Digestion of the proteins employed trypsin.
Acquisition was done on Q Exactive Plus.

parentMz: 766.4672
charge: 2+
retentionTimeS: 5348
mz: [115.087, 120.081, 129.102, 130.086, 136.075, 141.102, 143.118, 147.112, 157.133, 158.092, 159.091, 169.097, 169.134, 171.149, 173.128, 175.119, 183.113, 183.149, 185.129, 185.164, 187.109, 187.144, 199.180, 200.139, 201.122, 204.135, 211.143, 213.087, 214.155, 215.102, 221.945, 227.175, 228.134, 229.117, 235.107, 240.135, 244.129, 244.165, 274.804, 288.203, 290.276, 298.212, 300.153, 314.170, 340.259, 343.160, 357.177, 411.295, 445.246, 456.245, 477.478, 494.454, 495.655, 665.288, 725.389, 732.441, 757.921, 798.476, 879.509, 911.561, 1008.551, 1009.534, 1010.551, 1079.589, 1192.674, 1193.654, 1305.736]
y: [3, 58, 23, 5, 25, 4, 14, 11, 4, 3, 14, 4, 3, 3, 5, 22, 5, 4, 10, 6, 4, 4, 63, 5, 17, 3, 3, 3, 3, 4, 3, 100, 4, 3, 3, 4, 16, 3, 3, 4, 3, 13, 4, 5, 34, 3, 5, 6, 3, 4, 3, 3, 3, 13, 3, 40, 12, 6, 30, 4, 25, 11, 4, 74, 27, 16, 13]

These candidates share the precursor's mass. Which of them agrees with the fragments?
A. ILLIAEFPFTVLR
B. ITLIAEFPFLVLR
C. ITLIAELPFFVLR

ILLIAEFPFTVLR, option A.

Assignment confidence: very strong, 99%
Matched peaks: 227.175 b2, 1079.589 y9, 199.180 a2, 120.081 Imm-F, 732.441 y6, 340.259 b3, 879.509 y7, 1192.674 y10, 1008.551 y8, 175.119 y1, 201.122 TV internal, 298.212 LIA internal, 185.129 IA internal, 411.295 LLIA internal, 314.170 IAE internal, 173.128 TV-CO internal, 183.113 TV-H2O internal, 288.203 y2, 157.133 IA-CO internal, 445.246 PFTV internal, 158.092 y1-NH3